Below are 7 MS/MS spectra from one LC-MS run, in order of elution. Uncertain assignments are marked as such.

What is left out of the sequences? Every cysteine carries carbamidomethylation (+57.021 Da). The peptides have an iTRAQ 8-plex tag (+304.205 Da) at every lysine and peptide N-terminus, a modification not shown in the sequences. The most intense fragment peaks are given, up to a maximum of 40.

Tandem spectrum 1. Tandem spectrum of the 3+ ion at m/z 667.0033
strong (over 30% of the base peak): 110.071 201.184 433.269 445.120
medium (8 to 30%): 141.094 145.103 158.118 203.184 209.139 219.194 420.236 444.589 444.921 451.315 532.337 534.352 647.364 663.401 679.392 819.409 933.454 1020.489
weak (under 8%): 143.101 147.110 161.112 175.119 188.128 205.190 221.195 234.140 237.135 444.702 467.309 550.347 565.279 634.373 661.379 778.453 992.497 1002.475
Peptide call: no confident match

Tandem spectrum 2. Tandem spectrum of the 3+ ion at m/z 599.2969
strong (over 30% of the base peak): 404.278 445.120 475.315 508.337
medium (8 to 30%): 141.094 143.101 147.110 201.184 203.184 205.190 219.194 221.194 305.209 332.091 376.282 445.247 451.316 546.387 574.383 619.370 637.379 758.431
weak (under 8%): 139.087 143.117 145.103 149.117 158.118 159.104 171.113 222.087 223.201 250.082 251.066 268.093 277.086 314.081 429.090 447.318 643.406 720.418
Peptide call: no peptide assigned

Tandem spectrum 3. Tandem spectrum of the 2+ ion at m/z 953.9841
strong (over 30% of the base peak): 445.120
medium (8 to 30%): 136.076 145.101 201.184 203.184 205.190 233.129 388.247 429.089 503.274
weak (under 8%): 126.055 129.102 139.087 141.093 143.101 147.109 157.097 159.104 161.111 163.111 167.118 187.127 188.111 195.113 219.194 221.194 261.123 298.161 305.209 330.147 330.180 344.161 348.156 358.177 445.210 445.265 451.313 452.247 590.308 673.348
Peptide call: no peptide assigned

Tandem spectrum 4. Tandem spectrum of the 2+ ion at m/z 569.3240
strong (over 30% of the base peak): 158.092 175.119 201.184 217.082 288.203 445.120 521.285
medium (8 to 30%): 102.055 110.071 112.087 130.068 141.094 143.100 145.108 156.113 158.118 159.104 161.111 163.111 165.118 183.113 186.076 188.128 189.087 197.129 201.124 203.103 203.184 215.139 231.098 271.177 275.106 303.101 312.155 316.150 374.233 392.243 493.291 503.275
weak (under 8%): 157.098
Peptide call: SEISELR (40%); alternatively SEVTELR (30%); alternatively SEITDLR (10%)
The fragments do not clearly separate these candidates.
Ions assigned for the first candidate:
175.119 y1
288.203 y2
158.092 y1-NH3
521.285 b2
271.177 y2-NH3
102.055 imm. E
392.243 b1
112.087 imm. R-NH3
493.291 a2
503.275 b2-H2O

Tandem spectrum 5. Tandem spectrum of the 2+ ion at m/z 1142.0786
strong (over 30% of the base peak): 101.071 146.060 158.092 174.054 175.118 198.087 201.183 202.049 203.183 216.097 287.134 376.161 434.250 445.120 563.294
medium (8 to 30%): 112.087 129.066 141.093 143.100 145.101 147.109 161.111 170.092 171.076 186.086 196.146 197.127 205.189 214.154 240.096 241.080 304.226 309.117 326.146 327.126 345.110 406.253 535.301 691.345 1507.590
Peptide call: not identified

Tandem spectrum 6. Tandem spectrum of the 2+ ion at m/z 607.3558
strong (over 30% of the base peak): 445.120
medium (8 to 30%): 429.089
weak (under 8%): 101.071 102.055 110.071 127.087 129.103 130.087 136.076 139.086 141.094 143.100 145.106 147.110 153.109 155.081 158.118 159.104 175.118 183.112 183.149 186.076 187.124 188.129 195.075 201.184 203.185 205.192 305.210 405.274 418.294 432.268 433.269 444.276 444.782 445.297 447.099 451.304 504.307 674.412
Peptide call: no peptide assigned

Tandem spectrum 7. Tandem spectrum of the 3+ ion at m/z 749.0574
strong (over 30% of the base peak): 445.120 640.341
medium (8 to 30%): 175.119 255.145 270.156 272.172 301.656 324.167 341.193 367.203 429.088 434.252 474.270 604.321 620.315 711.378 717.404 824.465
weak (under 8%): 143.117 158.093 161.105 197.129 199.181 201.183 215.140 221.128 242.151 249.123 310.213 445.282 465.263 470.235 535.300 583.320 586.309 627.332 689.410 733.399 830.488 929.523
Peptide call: not identified

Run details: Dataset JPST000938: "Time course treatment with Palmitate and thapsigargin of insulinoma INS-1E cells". The material is from Rattus rattus. The sample: material: INS-1E insulinoma cells; strain: INS-1E. Proteins were cut into peptides with trypsin. Acquisition: HCD on LTQ Orbitrap Velos.